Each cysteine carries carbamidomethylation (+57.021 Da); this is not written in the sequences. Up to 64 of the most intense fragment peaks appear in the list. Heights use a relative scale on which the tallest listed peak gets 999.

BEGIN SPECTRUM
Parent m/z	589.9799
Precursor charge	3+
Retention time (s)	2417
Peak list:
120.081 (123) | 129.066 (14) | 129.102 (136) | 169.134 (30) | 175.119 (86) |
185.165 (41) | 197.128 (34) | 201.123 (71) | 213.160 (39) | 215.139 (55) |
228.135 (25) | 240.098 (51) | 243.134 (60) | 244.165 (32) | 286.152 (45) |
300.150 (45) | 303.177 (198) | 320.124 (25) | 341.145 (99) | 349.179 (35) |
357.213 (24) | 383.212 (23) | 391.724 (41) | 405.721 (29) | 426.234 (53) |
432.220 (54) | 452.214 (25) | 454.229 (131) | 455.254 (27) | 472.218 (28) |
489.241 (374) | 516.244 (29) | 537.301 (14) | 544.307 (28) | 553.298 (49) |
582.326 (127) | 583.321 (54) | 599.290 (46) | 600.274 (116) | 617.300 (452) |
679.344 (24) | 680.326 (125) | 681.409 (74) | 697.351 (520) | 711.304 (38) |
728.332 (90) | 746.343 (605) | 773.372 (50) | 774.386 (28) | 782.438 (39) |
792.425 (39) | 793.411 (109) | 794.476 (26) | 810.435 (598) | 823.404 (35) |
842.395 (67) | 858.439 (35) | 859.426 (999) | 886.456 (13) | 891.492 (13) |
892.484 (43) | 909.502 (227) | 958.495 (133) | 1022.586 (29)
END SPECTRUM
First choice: DLKPENIVLQ[Deamidated]QGEQR, confident, 99%
Mods: deamidation on Q10
Molecular formula: C75H126N22O27
Matched intensity: 84%
Cleavages seen: 10 of 14
Protein's organism: Homo sapiens
Order taken from the database: D1-K3, P4-N6
Assignments:
mz,ion
175.119,y1
185.165,IV-CO internal
201.123,a2
213.160,IV internal
215.139,LQ[Deamidated]-CO internal
228.135,NI internal
243.134,LQ[Deamidated] internal
286.152,y2-NH3
300.150,y5-H2O²⁺
303.177,y2
341.145,PEN internal
349.179,b6²⁺
357.213,b3
405.721,b7²⁺
432.220,y3
454.229,PENI internal
455.254,b8²⁺
472.218,y4-NH3
489.241,y4
553.298,PENIV internal
599.290,y5-H2O
600.274,y5-NH3
617.300,y5
679.344,b6-H2O
680.326,b6-NH3
697.351,b6
728.332,y6-H2O
746.343,y6
782.438,a7
792.425,b7-H2O
793.411,b7-NH3
810.435,b7
842.395,y7-NH3
859.426,y7
891.492,b8-H2O
892.484,b8-NH3
909.502,b8
958.495,y8
1022.586,b9

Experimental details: Sampled organism(s): Homo sapiens. The proteins had been digested by trypsin. The experiment used HCD for fragmentation.